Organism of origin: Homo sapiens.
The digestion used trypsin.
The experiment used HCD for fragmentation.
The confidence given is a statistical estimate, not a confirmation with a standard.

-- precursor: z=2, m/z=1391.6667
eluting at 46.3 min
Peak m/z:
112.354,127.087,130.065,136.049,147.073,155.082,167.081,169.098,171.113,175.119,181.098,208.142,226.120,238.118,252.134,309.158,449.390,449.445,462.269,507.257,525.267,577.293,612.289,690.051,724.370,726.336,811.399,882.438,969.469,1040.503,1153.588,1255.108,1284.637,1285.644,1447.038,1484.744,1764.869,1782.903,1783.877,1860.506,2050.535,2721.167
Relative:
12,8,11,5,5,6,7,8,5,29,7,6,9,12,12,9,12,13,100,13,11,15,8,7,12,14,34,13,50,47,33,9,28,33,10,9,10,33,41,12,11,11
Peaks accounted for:
127.087  internal GP-CO
155.082  internal GP
169.098  internal PA
175.119  y1
226.120  internal GPA
462.269  y4
525.267  internal PTGPAT
577.293  y5
724.370  y6
811.399  y7
882.438  y8
969.469  y9
1040.503  y10
1153.588  y11
1284.637  y12
1285.644  y12+i
1484.744  y14
1764.869  y17-H2O
1782.903  y17
Best candidate: WSPTGPATSNPNSSIMLASASFDSTVR picked at isotope +1
Assignment confidence: 0.85
Modified residues: none | Calculated mass: 2780.3076 Da | Share of listed intensity explained: 66% | Bond coverage: 12 of 26 | Measured neutral mass: 2781.319 Da (M+1 peak) | Order not shown by the fragments: W1-N10, P11-S13, S14-I15, S24-V26